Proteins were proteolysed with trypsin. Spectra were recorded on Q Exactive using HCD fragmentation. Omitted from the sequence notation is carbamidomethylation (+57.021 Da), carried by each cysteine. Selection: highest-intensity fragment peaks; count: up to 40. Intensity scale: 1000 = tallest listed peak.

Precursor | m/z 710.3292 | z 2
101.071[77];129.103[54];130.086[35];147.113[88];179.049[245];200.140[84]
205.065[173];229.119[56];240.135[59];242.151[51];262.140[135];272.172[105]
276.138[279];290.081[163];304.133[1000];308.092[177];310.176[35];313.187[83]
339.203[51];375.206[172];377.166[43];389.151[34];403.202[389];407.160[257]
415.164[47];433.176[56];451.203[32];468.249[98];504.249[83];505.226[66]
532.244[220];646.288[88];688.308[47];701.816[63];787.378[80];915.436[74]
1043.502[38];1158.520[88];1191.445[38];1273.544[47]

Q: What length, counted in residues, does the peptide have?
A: Its length is 12 residues.

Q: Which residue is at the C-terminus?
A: Lysine (K).

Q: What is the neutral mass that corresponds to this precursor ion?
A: Computed: 1418.644 Da. Method: (m/z − 1.00728) × 2.

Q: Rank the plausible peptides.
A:
  RCEEIVQGADDK [almost certain, 99%]

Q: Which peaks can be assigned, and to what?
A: 101.071: immonium Q, 129.103: y1-H2O, 130.086: y1-NH3, 147.113: y1, 262.140: y2, 377.166: y3, 505.226: y5, 688.308: b5, 701.816: precursor-NH3^2+, 787.378: b6, 915.436: b7, 1043.502: b9, 1158.520: b10, 1273.544: b11

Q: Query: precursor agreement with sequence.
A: The calculated m/z is 710.3303, so the error is -1.5 ppm.

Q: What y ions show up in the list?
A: y1, y2, y3 and y5.

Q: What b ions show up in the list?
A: b5, b6, b7, b9, b10 and b11.

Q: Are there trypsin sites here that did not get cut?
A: 1 altogether: after R1.